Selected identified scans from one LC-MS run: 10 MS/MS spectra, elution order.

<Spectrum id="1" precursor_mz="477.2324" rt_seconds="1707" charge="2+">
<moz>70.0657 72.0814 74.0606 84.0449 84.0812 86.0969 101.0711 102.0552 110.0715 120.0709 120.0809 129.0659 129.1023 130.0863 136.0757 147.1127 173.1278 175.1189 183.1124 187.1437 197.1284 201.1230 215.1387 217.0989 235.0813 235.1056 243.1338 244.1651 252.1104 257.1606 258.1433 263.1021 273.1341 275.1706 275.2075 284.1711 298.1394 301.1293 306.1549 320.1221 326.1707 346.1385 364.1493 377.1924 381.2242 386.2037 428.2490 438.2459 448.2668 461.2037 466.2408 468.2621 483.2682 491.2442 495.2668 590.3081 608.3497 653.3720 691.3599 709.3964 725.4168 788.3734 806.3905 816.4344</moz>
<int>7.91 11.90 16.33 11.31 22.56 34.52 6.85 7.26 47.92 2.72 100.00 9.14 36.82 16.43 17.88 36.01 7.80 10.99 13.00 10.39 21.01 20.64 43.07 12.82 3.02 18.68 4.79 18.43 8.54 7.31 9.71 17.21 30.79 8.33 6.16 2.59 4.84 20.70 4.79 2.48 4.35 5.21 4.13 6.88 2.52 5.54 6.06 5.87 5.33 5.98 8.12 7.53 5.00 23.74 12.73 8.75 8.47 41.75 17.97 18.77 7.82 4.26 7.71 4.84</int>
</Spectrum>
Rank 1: FDTVSEQK [very strong, 99%]
Peak labels:
72.0814  imm(V)
74.0606  imm(T)
84.0449  imm(E-H2O)
84.0812  imm(K-NH3)
101.0711  imm(Q)
102.0552  imm(E)
120.0809  imm(F)
129.1023  y1-H2O+
130.0863  y1-NH3+
147.1127  y1+
235.1056  a2+
257.1606  y2-H2O+
258.1433  y2-NH3+
263.1021  b2+
275.1706  y2+
346.1385  b3-H2O+
364.1493  b3+
386.2037  y3-H2O+
491.2442  y4+
590.3081  y5+
691.3599  y6+
788.3734  y7-H2O+
806.3905  y7+

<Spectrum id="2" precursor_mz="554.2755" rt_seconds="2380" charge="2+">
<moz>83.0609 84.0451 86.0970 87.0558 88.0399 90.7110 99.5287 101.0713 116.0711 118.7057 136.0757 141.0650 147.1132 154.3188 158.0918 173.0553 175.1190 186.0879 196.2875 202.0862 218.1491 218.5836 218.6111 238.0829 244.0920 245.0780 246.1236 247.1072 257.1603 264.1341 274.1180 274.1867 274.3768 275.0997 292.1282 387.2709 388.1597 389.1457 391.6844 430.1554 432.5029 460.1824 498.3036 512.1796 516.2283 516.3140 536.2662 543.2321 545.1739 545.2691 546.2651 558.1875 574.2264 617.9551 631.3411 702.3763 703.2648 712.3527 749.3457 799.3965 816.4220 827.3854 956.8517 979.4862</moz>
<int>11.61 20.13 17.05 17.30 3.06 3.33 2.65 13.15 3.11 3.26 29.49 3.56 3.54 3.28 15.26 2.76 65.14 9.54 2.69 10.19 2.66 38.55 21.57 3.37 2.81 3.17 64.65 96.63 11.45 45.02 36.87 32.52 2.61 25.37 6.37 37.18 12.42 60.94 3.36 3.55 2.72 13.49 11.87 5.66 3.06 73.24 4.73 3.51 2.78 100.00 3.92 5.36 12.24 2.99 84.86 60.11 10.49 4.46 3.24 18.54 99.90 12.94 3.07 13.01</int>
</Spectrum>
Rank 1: QYNADEIVR [very strong, 99%]
Peak labels:
84.0451  imm(E-H2O)
86.0970  imm(L/I)
87.0558  imm(N)
88.0399  imm(D)
101.0713  a1+
136.0757  imm(Y)
158.0918  y1-NH3+
175.1190  y1+
186.0879  internal NA
245.0780  internal DE
257.1603  y2-NH3+
264.1341  a2+
274.1180  b2-H2O+
274.1867  y2+
275.0997  b2-NH3+
292.1282  b2+
387.2709  y3+
388.1597  b3-H2O+
389.1457  b3-NH3+
430.1554  internal NADE
460.1824  b4-NH3+
498.3036  y4-H2O+
516.3140  y4+
545.2691  p-H2O++
574.2264  b5-H2O+
631.3411  y5+
702.3763  y6+
703.2648  b6-H2O+
799.3965  y7-NH3+
816.4220  y7+
979.4862  y8+

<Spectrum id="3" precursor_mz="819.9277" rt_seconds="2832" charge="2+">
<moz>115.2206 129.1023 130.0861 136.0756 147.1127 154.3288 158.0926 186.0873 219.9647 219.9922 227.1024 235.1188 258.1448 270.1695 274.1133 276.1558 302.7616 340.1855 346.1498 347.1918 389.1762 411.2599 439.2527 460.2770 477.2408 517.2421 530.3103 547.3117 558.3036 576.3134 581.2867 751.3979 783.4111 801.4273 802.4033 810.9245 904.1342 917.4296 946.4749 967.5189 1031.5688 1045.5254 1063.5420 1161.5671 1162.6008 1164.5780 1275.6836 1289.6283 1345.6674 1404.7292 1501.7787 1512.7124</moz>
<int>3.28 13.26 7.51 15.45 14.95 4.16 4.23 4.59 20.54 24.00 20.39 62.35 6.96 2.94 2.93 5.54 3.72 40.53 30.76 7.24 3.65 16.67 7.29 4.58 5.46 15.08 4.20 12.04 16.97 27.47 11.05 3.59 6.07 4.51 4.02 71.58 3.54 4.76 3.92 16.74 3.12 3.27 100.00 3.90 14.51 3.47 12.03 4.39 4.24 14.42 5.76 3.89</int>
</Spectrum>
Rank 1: HPELVPQYQSLAEK [very strong, 99%]
Peak labels:
129.1023  y1-H2O+
130.0861  y1-NH3+
136.0756  imm(Y)
147.1127  y1+
227.1024  internal PE
235.1188  b2+
258.1448  y2-H2O+
276.1558  y2+
340.1855  internal PEL
346.1498  b3-H2O+
347.1918  y3+
439.2527  internal PELV
460.2770  y4+
477.2408  b4+
517.2421  internal PQYQ
547.3117  y5+
558.3036  b5-H2O+
576.3134  b5+
581.2867  b10-H2O++
751.3979  y13++
783.4111  b7-H2O+
801.4273  b7+
810.9245  p-H2O++
946.4749  b8-H2O+
1045.5254  y9-H2O+
1063.5420  y9+
1161.5671  b10-H2O+
1162.6008  y10+
1275.6836  y11+
1404.7292  y12+
1501.7787  y13+

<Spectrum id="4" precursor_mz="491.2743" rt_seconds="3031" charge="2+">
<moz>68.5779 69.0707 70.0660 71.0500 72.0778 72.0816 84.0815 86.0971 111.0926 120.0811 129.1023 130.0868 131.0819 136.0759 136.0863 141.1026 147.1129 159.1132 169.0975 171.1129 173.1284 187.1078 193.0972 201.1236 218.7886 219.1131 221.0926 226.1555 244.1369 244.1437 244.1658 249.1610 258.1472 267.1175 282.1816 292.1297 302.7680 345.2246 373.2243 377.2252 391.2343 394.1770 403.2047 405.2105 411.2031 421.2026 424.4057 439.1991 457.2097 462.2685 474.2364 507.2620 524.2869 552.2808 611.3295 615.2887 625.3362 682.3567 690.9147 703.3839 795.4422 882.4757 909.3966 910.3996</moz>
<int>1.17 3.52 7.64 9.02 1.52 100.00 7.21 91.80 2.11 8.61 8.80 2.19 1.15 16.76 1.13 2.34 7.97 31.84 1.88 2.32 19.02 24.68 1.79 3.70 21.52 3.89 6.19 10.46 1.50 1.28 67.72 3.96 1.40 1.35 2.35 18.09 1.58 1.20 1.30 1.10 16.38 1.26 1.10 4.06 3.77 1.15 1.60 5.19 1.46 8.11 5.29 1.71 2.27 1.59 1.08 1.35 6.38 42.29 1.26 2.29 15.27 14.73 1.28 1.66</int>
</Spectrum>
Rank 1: VSIGYAFPK [very strong, 99%]
Peak labels:
70.0660  imm(P)
72.0816  imm(V)
84.0815  imm(K-NH3)
86.0971  imm(L/I)
120.0811  imm(F)
129.1023  y1-H2O+
130.0868  y1-NH3+
136.0759  imm(Y)
147.1129  y1+
159.1132  a2+
169.0975  b2-H2O+
171.1129  internal IG
173.1284  internal SI-CO
187.1078  b2+
193.0972  internal GY-CO
201.1236  internal SI
219.1131  internal AF
221.0926  internal GY
226.1555  y2-H2O+
244.1658  y2+
258.1472  internal SIG
282.1816  b3-H2O+
292.1297  internal GYA
373.2243  y3-H2O+
391.2343  y3+
405.2105  internal IGYA
439.1991  internal GYAF
462.2685  y4+
625.3362  y5+
682.3567  y6+
795.4422  y7+
882.4757  y8+

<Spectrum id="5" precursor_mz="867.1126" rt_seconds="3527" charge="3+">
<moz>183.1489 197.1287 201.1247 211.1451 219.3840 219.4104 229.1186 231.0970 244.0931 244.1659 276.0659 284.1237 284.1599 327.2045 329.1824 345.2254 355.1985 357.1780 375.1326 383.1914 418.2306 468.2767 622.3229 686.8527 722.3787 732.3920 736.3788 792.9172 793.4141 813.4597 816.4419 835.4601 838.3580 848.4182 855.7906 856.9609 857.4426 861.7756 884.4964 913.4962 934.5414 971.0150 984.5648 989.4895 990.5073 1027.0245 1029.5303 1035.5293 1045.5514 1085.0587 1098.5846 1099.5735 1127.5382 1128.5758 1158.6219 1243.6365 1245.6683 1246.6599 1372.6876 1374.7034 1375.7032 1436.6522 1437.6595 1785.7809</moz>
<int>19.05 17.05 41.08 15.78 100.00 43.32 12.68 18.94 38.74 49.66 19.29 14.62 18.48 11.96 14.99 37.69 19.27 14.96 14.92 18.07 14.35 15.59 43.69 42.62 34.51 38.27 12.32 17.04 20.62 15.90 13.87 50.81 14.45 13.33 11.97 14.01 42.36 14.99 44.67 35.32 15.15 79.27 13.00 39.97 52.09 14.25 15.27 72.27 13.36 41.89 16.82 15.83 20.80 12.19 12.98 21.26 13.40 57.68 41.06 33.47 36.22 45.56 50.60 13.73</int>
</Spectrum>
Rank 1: LSTEVEDLQLEVDRANAIANAAEK [strong, 85%]
Peak labels:
201.1247  b2+
284.1599  b3-H2O+
329.1824  y3-H2O+
357.1780  internal DLQ
418.2306  y4+
622.3229  y12++
736.3788  y14++
792.9172  y15++
793.4141  y15++ 13C
856.9609  y16++
913.4962  y17++
971.0150  y18++
990.5073  b18-NH3++
1027.0245  y19-NH3++
1035.5293  y19++
1085.0587  y20++
1128.5758  b10+
1243.6365  y12+

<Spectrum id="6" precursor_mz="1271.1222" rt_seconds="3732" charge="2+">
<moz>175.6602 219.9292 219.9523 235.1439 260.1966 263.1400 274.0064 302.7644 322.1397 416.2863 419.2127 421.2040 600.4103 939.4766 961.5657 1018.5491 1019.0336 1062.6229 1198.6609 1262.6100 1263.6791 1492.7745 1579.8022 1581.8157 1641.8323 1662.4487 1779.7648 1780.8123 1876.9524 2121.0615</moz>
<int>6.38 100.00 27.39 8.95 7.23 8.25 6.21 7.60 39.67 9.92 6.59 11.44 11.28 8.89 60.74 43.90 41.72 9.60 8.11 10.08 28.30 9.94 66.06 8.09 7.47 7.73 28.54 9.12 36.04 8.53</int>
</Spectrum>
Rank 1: TGYVEDPTVSNDSNTPTYALGVLK [strong, 90%]
Peak labels:
235.1439  internal YV-CO
260.1966  y2+
263.1400  internal YV
322.1397  b3+
416.2863  y4+
421.2040  b4+
600.4103  y6+
961.5657  y9+
1062.6229  y10+
1262.6100  p-NH3++
1263.6791  y12+
1492.7745  y14+
1579.8022  y15+
1876.9524  y18+
2121.0615  y20+

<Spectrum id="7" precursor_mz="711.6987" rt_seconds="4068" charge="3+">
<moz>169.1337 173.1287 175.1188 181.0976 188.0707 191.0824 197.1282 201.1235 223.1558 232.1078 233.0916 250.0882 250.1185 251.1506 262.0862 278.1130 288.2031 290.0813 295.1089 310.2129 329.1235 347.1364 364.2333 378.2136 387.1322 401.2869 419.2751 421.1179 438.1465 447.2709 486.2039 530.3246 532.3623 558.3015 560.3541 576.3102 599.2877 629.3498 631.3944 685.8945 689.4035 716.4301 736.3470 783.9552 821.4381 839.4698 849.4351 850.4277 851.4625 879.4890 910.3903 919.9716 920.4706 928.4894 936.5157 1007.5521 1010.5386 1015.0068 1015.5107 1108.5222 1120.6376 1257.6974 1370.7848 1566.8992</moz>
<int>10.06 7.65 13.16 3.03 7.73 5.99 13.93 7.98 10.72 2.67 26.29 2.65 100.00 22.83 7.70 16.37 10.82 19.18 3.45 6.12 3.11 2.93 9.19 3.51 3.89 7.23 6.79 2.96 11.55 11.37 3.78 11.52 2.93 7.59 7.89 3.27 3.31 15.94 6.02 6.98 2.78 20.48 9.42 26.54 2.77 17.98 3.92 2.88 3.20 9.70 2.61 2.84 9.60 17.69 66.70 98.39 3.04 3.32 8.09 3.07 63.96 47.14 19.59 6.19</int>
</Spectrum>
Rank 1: NYC[+57.0215]EPVLHLAGYSVEILR [very strong, 99%]
Peak labels:
169.1337  internal PV-CO
175.1188  y1+
197.1282  internal PV
223.1558  internal LH-CO
250.1185  a2+
251.1506  internal LH
262.0862  internal C[+57.0215]E-CO
278.1130  b2+
288.2031  y2+
290.0813  internal C[+57.0215]E
310.2129  internal PVL
364.2333  internal LHL
387.1322  internal C[+57.0215]EP
401.2869  y3+
421.1179  b3-NH3+
438.1465  b3+
447.2709  internal PVLH
486.2039  internal C[+57.0215]EPV
530.3246  y4+
560.3541  internal PVLHL
599.2877  b10++
629.3498  y11++
631.3944  internal PVLHLA
685.8945  y12++
716.4301  y6+
783.9552  y14++
839.4698  y15-H2O++
879.4890  y7+
919.9716  y16-NH3++
928.4894  y16++
936.5157  y8+
1007.5521  y9+
1108.5222  b9-H2O+
1120.6376  y10+
1257.6974  y11+
1370.7848  y12+
1566.8992  y14+

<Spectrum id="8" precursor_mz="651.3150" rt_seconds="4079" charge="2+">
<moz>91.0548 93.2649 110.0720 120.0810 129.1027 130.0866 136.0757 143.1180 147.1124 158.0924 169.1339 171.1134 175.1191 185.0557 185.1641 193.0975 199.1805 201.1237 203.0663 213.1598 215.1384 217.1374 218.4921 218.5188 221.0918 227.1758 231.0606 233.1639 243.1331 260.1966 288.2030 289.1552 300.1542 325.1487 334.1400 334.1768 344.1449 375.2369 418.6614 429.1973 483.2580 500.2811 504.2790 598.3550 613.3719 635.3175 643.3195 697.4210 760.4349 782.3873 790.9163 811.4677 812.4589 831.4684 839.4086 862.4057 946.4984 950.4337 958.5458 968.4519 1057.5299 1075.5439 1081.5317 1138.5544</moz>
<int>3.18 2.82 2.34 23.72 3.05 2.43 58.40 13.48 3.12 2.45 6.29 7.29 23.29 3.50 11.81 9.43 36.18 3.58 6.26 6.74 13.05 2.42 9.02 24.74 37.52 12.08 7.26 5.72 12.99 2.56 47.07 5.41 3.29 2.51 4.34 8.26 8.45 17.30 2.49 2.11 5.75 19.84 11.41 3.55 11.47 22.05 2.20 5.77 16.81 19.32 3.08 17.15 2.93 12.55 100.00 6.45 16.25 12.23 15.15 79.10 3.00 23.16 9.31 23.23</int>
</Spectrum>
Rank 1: YGIEGFMESLR [very strong, 99%]
Peak labels:
120.0810  imm(F)
136.0757  imm(Y)
143.1180  internal GI-CO
158.0924  y1-NH3+
171.1134  internal GI
175.1191  y1+
193.0975  a2+
201.1237  internal SL
215.1384  internal IE-CO
221.0918  b2+
243.1331  internal IE
288.2030  y2+
300.1542  internal GIE
334.1400  internal EGF
334.1768  b3+
375.2369  y3+
504.2790  y4+
635.3175  y5+
782.3873  y6+
839.4086  y7+
950.4337  y8-H2O+
968.4519  y8+
1081.5317  y9+
1138.5544  y10+
Another precursor seems to contribute: LLEDAFLPDLR, charge 2, m/z 651.36; its peaks: b2+ 227.1758, y4+ 500.2811, y5+ 613.3719, y6+ 760.4349, y7+ 831.4684, y8+ 946.4984, y9+ 1075.5439

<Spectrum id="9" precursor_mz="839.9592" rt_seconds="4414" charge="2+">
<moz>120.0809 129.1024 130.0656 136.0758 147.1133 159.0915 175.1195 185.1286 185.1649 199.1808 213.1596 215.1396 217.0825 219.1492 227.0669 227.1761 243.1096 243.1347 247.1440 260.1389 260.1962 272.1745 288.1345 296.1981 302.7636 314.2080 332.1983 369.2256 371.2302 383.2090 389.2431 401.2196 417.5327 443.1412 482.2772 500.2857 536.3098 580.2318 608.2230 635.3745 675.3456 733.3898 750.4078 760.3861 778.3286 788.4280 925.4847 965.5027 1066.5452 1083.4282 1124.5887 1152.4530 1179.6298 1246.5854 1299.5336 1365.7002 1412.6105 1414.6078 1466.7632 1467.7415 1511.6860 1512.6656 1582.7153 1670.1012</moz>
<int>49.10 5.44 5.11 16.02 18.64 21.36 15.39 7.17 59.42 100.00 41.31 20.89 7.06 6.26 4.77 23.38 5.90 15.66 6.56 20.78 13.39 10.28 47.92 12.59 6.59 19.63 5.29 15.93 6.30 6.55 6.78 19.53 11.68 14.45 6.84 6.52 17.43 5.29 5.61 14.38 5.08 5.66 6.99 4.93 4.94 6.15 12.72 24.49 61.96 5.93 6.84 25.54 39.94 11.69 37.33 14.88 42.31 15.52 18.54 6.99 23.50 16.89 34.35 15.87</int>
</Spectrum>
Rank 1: VITWLTSQDVFEIK [very strong, 99%]
Peak labels:
120.0809  imm(F)
129.1024  y1-H2O+
147.1133  y1+
159.0915  imm(W)
185.1649  a2+
213.1596  b2+
215.1396  internal IT
219.1492  internal VF-CO
243.1347  internal EI
247.1440  internal VF
260.1389  internal TW-CO
260.1962  y2+
288.1345  internal TW
296.1981  b3-H2O+
314.2080  b3+
371.2302  y3-H2O+
383.2090  internal ITW-H2O
389.2431  y3+
401.2196  internal ITW
482.2772  b4-H2O+
500.2857  b4+
536.3098  y4+
635.3745  y5+
733.3898  y6-NH3+
750.4078  y6+
965.5027  y8+
1066.5452  y9+
1179.6298  y10+
1365.7002  y11+
1466.7632  y12+

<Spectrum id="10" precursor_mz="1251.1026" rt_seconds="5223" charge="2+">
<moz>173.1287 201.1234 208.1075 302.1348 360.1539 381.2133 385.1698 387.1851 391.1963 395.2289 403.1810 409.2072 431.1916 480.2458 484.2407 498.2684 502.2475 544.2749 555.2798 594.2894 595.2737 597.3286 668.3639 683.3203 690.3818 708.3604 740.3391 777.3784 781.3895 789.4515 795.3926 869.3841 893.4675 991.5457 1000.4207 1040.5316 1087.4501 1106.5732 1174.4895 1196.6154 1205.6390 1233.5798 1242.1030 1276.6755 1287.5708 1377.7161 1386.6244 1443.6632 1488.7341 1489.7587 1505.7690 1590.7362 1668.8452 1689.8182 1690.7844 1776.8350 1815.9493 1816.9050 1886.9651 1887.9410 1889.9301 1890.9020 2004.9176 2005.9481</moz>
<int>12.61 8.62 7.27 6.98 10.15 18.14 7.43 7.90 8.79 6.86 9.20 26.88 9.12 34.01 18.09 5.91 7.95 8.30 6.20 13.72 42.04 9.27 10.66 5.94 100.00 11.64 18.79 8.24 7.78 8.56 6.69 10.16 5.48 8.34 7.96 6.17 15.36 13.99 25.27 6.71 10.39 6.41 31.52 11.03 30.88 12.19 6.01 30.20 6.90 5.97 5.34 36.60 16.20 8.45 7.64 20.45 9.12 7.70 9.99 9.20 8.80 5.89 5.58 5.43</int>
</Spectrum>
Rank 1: QPSLADLSVFGVLSSMEGC[+57.0215]QTFK [very strong, 99%]
Peak labels:
208.1075  b2-H2O+
387.1851  internal SLAD
391.1963  internal SVFG
395.2289  y3+
409.2072  b4-NH3+
480.2458  b5-NH3+
484.2407  internal PSLAD
594.2894  b6-H2O+
595.2737  b6-NH3+
597.3286  internal PSLADL
683.3203  y5+
708.3604  b7-NH3+
740.3391  y6+
795.3926  b8-NH3+
869.3841  y7+
893.4675  b9-H2O+
1000.4207  y8+
1040.5316  b10-H2O+
1087.4501  y9+
1174.4895  y10+
1196.6154  b12-H2O+
1242.1030  p-H2O++
1287.5708  y11+
1386.6244  y12+
1443.6632  y13+
1590.7362  y14+
1689.8182  y15+
1776.8350  y16+
1889.9301  y17+
2004.9176  y18+
Another precursor seems to contribute: TVSDVIAFYQTAVDTTVPFDALK, charge 2, m/z 1251.15; its peaks: b2+ 201.1234, b4+ 403.1810, y6+ 690.3818, y7+ 789.4515, y9+ 991.5457, y10+ 1106.5732, y11+ 1205.6390, y12+ 1276.6755, y15+ 1668.8452, y17+ 1886.9651

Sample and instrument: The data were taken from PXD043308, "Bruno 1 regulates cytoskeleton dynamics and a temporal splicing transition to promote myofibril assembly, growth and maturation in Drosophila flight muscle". The sample was obtained from Drosophila melanogaster. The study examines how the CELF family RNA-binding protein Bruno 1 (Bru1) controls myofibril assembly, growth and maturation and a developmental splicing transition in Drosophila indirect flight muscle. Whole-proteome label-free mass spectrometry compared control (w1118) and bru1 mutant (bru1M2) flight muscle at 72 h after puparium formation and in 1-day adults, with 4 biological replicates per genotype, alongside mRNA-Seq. Conditions of this sample: material: flight muscle. Digest: trypsin. MS/MS on Q Exactive HF, fragmentation by HCD.